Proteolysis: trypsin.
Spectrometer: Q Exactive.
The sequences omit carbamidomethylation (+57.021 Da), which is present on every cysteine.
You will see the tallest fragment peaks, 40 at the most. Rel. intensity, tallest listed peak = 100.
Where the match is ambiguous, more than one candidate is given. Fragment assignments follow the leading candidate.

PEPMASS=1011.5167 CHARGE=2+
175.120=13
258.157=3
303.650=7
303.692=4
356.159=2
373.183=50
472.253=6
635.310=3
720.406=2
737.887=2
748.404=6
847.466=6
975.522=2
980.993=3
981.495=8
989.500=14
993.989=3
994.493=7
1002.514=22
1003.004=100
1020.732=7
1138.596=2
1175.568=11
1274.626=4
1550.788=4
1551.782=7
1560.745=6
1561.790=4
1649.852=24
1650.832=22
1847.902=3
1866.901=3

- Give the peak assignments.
  175.120 = y1 +R | 1274.626 = y12 | 1550.788 = y14 +YL | 1649.852 = y15 +V | 258.157 = b2 +RT | 373.183 = b3 +D | 472.253 = b4 +V | 635.310 = b5 +Y | 748.404 = b6 +L | 975.522 = b9 +IGG | 1138.596 = b10 +Y | 737.887 = b13²⁺ +QHA | 1561.790 = b14 +S | 1847.902 = b17 +GTQ | 356.159 = b3-NH3 | 720.406 = a6 | 1002.514 = precursor-H2O²⁺ | 1003.004 = precursor-NH3²⁺ | 1551.782 = y14 isotope

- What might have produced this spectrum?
  RTDVYLIGGYQHASGTQR (prob. 99%)

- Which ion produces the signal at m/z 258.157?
  m/z 258.157, ion b2, the first 2 residues (RT), charge 1+.